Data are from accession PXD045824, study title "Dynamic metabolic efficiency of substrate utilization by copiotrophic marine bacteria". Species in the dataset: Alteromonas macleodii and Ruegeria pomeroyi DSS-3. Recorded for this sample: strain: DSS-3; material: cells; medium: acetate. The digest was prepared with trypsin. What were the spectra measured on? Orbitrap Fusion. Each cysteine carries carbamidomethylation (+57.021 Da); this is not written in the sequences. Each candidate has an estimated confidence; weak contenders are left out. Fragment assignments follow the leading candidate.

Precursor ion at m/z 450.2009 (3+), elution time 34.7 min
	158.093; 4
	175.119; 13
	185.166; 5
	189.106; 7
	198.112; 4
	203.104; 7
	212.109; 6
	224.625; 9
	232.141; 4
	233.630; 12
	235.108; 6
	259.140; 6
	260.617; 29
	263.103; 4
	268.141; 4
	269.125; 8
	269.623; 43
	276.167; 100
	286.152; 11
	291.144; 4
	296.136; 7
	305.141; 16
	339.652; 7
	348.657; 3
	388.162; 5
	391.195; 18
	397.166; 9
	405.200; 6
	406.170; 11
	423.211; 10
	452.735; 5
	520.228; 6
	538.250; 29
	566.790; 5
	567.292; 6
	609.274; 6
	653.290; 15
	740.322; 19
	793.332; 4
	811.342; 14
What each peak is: y1-NH3 158.093 | y1 175.119 | b3-H2O^2+ 203.104 | b3^2+ 212.109 | internal DF-CO 235.108 | y2-NH3 259.140 | b4-H2O^2+ 260.617 | internal DF 263.103 | b2-H2O 268.141 | b2-NH3 269.125 | b4^2+ 269.623 | y2 276.167 | b2 286.152 | b5-H2O^2+ 296.136 | b5^2+ 305.141 | b6-H2O^2+ 339.652 | b6^2+ 348.657 | y3 391.195 | b7-H2O^2+ 397.166 | b3-H2O 405.200 | b7^2+ 406.170 | b3 423.211 | b4-H2O 520.228 | b5 609.274 | y5 653.290 | y6 740.322 | b7-H2O 793.332 | b7 811.342
Putative peptide: ERHDASDFDTR
Certainty: 99%
Modified residues: none
Elemental formula: C54H81N19O22
Calculated monoisotopic mass: 1347.5804 Da
Mass error: +0.4 ppm
Explained intensity: 80%
Backbone bonds with an ion: 9 of 10
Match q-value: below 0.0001
Protein's organism: Ruegeria pomeroyi